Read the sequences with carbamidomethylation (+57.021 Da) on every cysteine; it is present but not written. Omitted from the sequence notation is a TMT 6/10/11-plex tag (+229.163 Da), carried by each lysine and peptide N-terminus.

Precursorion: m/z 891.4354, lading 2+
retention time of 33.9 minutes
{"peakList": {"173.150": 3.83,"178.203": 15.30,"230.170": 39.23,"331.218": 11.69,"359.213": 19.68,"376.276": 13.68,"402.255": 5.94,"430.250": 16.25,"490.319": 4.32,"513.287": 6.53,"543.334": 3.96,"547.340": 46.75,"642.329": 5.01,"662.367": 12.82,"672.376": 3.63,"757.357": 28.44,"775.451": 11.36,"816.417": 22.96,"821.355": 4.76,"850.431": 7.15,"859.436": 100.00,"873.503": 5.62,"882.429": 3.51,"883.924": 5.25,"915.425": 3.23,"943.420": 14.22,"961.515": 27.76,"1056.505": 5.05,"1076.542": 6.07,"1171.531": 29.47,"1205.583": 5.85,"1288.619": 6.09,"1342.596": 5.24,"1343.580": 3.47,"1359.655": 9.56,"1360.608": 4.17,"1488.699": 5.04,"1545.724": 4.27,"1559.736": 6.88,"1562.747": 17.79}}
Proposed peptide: EAM[Oxidation]EDGEIDGNK
Conf.: 0.99
Competing matches: none
PTMs: oxidation on M3 | Chemical formula: C67[13C]8H122N16[15N]2O29S | Calculated mass: 1780.8555 Da | Mass error: +0.4 ppm | Bond coverage: 10 of 11 | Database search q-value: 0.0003 | Protein match: Nucleolin (Ncl, P09405) | Position in protein: 625-636 | Measured neutral mass: 1780.856 Da | Order not fixed by the main ion series: G6-E7
Fragment assignments:
230.170  whole tag
331.218  a1+
359.213  b1+
376.276  y1+
402.255  a2+
430.250  b2+
490.319  y2+
513.287  b3-CH4SO+
547.340  y3+
642.329  b4-CH4SO+
662.367  y4+
757.357  b5-CH4SO+
775.451  y5+
821.355  b5+
859.436  p-CH4SO++
882.429  p-H2O++
943.420  b7-CH4SO+
961.515  y7+
1056.505  b8-CH4SO+
1076.542  y8+
1171.531  b9-CH4SO+
1205.583  y9+
1288.619  y10-CH4SO+
1342.596  b11-CH4SO+
1359.655  y11-CH4SO+

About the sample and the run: Sample source (organism): Mus musculus. The sample: run type: fraction series; material: liver; genotype: Hlcs floxed; time: 24 h fasted; tmt mix: eGFP-injected control and iCre-injected Hlcs liver knockout; fraction: 15. The digestion used trypsin. The spectra come from Orbitrap Fusion Lumos, and fragmentation was by HCD.